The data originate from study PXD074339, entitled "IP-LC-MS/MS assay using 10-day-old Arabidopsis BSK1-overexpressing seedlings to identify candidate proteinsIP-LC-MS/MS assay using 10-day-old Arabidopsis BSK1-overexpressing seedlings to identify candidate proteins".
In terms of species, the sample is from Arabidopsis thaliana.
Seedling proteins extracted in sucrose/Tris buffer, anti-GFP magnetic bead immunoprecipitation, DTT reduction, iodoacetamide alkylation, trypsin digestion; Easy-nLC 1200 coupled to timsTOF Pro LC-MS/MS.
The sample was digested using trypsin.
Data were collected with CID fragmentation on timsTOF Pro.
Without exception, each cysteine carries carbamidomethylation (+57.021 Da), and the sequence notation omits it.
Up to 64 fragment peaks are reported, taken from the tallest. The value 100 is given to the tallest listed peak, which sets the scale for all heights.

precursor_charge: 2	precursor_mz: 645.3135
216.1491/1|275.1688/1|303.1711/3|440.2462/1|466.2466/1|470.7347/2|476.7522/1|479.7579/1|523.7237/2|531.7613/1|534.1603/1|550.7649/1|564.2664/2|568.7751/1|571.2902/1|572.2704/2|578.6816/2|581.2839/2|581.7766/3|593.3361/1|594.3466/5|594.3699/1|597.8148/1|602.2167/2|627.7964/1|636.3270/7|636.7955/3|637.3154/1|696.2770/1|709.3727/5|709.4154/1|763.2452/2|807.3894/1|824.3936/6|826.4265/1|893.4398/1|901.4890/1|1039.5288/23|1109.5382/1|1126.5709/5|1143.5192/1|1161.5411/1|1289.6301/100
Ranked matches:
1) YSSKDDRYGAK, probability 99%
PTMs: none; Error: +5.9 ppm; Intensity explained: 77%; Cleavages seen: 8 of 10; Residues whose order the peaks leave open: R7-Y8, G9-A10
Marked peaks:
1289.6301,parent
1039.5288,y9
824.3936,y7
709.3727,y6
594.3466,y5
1126.5709,y10
303.1711,int. SSK
636.7955,parent-NH3^2+
572.2704,b10^2+
696.2770,b6
476.7522,y8^2+
1109.5382,y10-NH3
275.1688,y3
1143.5192,b10